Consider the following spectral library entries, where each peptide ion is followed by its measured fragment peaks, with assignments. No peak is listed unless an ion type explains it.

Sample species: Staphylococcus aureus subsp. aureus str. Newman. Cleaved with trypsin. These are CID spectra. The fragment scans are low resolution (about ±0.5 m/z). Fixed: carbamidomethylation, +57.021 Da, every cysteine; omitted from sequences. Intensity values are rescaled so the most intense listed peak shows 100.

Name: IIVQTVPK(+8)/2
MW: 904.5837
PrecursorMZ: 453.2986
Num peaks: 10
199.13 17 a2
227.17 16 b2
252.15 7 y2
326.30 2 b3
443.97 100 precursor-H2O²⁺
580.41 6 y5
636.46 3 b6-H2O
654.40 5 b6
679.48 68 y6
792.60 3 y7
Confidence: 0.98

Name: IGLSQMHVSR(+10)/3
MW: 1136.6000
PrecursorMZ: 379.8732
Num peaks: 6
171.11 4 b2
427.83 17 y7²⁺
475.37 4 y8-H2O²⁺
484.39 38 y8²⁺
503.90 3 y9-H2O²⁺
512.89 100 y9²⁺
Confidence: 0.99